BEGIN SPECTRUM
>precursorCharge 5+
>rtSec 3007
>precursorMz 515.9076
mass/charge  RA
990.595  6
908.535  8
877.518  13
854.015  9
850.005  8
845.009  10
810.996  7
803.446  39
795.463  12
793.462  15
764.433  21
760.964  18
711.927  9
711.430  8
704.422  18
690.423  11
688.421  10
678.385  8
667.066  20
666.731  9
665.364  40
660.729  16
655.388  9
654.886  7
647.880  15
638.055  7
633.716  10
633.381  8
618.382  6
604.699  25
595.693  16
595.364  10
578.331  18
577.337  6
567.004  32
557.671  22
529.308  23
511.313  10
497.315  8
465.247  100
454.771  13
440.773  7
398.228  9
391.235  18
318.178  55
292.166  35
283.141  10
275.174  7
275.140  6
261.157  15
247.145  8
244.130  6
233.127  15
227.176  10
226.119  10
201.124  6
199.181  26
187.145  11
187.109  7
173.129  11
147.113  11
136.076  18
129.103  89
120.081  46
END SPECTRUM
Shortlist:
* YKVSVTLSGKKVTGHILVSLFGNK (99%)
Calculated monoisotopic mass: 2574.4897 Da | From protein: Pancreatic triacylglycerol lipase (PNLIP, P16233) | Residues the ladder does not order: Y1-K2, S4-V5, L7-H15
Fragment matches: imm F 120.081, y1-H2O+ 129.103, imm Y 136.076, y1+ 147.113, VT-CO internal 173.129, VS internal 187.109, IL-CO internal 199.181, VT internal 201.124, IL internal 227.176, y4++ 233.127, y2-NH3+ 244.130, y2+ 261.157, b2-NH3+ 275.140, b2+ 292.166, y3+ 318.178, b3+ 391.235, y4+ 465.247, b15+++ 529.308, b16+++ 567.004, b5+ 577.337, y5+ 578.331, b17+++ 604.699, y18+++ 633.381, y18+++ M+1 633.716, y6+ 665.364, b19+++ 666.731, y19+++ 667.066, b6+ 678.385, b20+++ 704.422, y7+ 764.433, b15++ 793.462, b16++ 850.005, y8+ 877.518, y9+ 990.595

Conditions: Sample organism: Homo sapiens. Proteins were subjected to digestion with trypsin. Precursors were fragmented using HCD.